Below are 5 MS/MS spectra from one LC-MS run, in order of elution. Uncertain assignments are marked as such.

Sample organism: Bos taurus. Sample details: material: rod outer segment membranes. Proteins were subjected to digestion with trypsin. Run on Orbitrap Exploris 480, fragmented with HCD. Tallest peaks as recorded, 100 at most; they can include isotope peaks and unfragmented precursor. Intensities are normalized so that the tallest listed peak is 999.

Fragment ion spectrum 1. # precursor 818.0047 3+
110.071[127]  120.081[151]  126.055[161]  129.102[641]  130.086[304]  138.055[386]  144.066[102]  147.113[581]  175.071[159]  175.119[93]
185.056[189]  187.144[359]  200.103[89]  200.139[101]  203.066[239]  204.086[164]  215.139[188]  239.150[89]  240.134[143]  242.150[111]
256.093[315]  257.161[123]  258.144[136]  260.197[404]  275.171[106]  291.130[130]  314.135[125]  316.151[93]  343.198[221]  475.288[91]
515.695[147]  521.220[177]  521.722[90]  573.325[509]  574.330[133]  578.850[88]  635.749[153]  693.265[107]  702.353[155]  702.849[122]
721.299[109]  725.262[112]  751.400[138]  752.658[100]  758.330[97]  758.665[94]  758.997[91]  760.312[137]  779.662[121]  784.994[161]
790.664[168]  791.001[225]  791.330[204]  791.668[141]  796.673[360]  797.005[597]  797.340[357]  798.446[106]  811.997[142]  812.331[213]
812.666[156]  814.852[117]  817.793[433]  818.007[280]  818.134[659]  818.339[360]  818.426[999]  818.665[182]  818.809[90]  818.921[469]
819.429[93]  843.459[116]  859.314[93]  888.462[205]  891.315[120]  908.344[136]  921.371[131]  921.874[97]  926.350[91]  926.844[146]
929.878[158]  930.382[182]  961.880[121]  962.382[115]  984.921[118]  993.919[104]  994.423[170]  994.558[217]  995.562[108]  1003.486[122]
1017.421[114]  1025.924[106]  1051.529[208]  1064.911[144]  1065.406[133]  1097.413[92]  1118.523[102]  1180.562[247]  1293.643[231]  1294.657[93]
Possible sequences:
  DSAQKDDM[Oxidation]IFEDC[Carbamidomethyl]GNVPSELK plus a calcium ion in place of two protons (+37.947 Da), site not determined 90%
Peaks accounted for:
m/z 120.081: imm F
m/z 129.102: y1-H2O
m/z 130.086: y1-NH3
m/z 147.113: y1
m/z 175.071: a2
m/z 185.056: b2-H2O
m/z 203.066: b2
m/z 256.093: b3-H2O
m/z 260.197: y2
m/z 314.135: int(PSE)
m/z 573.325: y5
m/z 574.330: y5 isotope
m/z 725.262: b12++
m/z 760.312: b7
m/z 779.662: y20+++
m/z 796.673: p-CH4SO+++
m/z 797.005: p-CH4SO+++ isotope
m/z 797.340: p-CH4SO+++ 2nd isotope
m/z 811.997: p-H2O+++
m/z 812.331: p-H2O+++ isotope
m/z 812.666: p-H2O+++ 2nd isotope
m/z 818.007: p+++
m/z 818.339: p+++ isotope
m/z 843.459: y8
m/z 929.878: y16-CH4SO++
m/z 930.382: y16-CH4SO++ isotope
m/z 961.880: y16++
m/z 962.382: y16++ isotope
m/z 993.919: y17-CH4SO++
m/z 994.423: y17-CH4SO++ isotope
m/z 1003.486: y9
m/z 1017.421: y17-NH3++
m/z 1025.924: y17++
m/z 1118.523: y10

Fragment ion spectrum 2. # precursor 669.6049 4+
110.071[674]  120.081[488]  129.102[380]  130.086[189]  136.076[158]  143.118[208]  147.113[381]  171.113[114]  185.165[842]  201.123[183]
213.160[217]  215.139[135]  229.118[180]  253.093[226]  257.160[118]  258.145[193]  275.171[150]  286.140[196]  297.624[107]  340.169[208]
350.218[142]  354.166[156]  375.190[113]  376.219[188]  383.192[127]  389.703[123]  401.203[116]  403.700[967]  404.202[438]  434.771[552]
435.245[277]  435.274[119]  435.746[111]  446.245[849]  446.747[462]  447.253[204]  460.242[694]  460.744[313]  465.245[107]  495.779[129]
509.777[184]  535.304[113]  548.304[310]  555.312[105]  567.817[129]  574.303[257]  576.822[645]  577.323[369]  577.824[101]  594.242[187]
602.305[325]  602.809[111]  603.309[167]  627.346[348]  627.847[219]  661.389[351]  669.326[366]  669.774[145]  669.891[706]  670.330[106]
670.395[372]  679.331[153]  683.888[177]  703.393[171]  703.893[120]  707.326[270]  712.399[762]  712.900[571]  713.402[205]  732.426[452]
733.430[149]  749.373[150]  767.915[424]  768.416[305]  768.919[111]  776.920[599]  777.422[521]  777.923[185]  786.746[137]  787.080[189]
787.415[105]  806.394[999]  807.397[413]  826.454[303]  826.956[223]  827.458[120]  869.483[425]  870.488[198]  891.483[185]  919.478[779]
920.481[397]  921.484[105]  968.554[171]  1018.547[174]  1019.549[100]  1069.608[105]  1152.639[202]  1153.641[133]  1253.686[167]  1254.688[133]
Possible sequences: unidentified

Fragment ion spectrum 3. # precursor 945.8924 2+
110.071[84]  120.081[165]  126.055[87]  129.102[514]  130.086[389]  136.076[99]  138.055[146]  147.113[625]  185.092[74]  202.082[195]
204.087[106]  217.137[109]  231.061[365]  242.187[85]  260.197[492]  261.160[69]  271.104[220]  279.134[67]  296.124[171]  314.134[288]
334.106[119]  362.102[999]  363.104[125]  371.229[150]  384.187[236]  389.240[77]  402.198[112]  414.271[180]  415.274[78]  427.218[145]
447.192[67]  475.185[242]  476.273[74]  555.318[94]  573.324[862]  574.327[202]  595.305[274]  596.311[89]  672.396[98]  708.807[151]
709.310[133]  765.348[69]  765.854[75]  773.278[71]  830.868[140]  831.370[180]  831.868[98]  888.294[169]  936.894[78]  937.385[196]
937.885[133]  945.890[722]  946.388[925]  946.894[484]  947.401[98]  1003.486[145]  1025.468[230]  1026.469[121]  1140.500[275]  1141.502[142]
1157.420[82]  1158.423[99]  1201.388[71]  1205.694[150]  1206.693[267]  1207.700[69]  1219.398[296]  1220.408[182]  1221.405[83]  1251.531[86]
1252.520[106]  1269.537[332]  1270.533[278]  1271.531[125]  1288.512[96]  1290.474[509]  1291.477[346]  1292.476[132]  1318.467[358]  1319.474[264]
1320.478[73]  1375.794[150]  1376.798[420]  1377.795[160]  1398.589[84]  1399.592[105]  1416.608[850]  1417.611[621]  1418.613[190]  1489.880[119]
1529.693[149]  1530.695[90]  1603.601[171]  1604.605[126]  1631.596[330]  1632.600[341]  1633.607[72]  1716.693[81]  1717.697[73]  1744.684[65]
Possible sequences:
  DDMIFEDC[Carbamidomethyl]GNVPSELK, carrying a sodium ion in place of a proton (+21.982 Da) at an undetermined site 90%
Peaks accounted for:
m/z 120.081: imm F
m/z 129.102: y1-H2O
m/z 130.086: y1-NH3
m/z 147.113: y1
m/z 185.092: int(PS)
m/z 231.061: b2
m/z 242.187: y2-H2O
m/z 260.197: y2
m/z 261.160: int(IF)
m/z 296.124: int(PSE-H2O)
m/z 314.134: int(PSE)
m/z 334.106: a3
m/z 362.102: b3
m/z 363.104: b3 isotope
m/z 371.229: y3-H2O
m/z 389.240: y3
m/z 427.218: int(PSEL)
m/z 447.192: a4
m/z 475.185: b4
m/z 476.273: y4
m/z 555.318: y5-H2O
m/z 573.324: y5
m/z 574.327: y5 isotope
m/z 672.396: y6
m/z 708.807: y12++
m/z 709.310: y12++ isotope
m/z 765.348: y13++
m/z 765.854: y13++ isotope
m/z 773.278: b6
m/z 830.868: y14++
m/z 831.370: y14++ isotope
m/z 831.868: y14++ 2nd isotope
m/z 936.894: p-H2O++
m/z 937.385: p-NH3++
m/z 937.885: p-NH3++ isotope
m/z 945.890: p++
m/z 946.388: p++ isotope
m/z 946.894: p++ 2nd isotope
m/z 947.401: p++ 3rd isotope
m/z 1003.486: y9
m/z 1201.388: b10-H2O
m/z 1219.398: b10
m/z 1220.408: b10 isotope
m/z 1221.405: b10 2nd isotope
m/z 1251.531: y11-H2O
m/z 1252.520: y11-NH3
m/z 1269.537: y11
m/z 1270.533: y11 isotope
m/z 1271.531: y11 2nd isotope
m/z 1290.474: a11
m/z 1291.477: a11 isotope
m/z 1292.476: a11 2nd isotope
m/z 1318.467: b11
m/z 1319.474: b11 isotope
m/z 1320.478: b11 2nd isotope
m/z 1398.589: y12-H2O
m/z 1399.592: y12-NH3
m/z 1416.608: y12
m/z 1417.611: y12 isotope
m/z 1418.613: y12 2nd isotope
m/z 1529.693: y13
m/z 1530.695: y13 isotope
m/z 1603.601: a14
m/z 1604.605: a14 isotope
m/z 1631.596: b14
m/z 1632.600: b14 isotope
m/z 1633.607: b14 2nd isotope
m/z 1716.693: a15
m/z 1717.697: a15 isotope
m/z 1744.684: b15

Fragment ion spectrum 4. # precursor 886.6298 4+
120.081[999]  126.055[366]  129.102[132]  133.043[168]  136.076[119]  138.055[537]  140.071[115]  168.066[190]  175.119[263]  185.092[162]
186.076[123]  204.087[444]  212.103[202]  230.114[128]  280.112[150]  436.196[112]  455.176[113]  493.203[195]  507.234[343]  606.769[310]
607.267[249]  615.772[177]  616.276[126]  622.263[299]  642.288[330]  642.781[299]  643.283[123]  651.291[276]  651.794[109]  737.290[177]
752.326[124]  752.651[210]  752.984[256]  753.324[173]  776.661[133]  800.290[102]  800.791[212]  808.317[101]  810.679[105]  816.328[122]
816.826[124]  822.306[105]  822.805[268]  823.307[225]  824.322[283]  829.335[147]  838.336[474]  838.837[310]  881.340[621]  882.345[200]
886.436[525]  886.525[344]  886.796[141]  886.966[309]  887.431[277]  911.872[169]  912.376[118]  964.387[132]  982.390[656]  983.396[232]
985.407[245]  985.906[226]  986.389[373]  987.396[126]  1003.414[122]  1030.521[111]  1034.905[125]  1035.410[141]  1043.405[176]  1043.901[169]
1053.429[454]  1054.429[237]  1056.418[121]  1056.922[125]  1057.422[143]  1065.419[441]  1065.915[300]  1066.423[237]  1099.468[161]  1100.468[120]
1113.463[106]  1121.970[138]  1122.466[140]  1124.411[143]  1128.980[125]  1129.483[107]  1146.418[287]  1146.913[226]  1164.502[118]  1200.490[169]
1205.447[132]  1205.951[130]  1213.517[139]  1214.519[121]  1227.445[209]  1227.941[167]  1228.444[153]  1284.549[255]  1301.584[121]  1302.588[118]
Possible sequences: no peptide assigned

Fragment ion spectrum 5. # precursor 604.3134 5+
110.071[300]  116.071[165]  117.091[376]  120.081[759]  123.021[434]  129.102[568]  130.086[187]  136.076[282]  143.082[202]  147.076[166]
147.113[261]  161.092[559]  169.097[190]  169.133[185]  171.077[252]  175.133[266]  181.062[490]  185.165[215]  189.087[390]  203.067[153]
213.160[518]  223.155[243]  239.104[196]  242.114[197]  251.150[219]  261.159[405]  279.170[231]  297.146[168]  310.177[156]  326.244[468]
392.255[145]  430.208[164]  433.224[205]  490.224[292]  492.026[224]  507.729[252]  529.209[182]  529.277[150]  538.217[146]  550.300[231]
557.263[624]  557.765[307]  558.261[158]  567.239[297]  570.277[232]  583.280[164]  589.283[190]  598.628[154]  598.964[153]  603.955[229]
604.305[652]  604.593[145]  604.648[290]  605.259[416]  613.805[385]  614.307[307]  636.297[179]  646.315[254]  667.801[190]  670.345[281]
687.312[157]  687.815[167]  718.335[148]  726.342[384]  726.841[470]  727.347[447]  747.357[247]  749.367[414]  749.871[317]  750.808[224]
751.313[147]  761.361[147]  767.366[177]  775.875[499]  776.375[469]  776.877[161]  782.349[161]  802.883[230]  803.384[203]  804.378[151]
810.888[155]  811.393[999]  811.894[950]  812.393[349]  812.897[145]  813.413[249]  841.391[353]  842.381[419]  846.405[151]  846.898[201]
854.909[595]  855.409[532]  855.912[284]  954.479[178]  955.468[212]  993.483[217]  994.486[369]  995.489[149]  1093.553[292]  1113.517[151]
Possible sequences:
  HIADLAGNAEVILPVPAFNVINGGSHAGNK + a sodium ion in place of a proton (+21.982 Da) (site open) 40%
  none of these 60%
Peaks accounted for:
m/z 110.071: imm H
m/z 120.081: imm F
m/z 129.102: y1-H2O
m/z 130.086: y1-NH3
m/z 147.113: y1
m/z 223.155: a2
m/z 251.150: b2
m/z 261.159: y2
m/z 326.244: int(VIL)
m/z 430.208: int(PAFN)
m/z 507.729: b10++
m/z 529.277: int(PAFNV)
m/z 550.300: b5
m/z 557.263: b11++
m/z 557.765: b11++ isotope
m/z 558.261: b11++ 2nd isotope
m/z 613.805: b12++
m/z 614.307: b12++ isotope
m/z 670.345: b13++
m/z 841.391: y9
m/z 846.405: b9-NH3
m/z 954.479: y10
m/z 1113.517: b11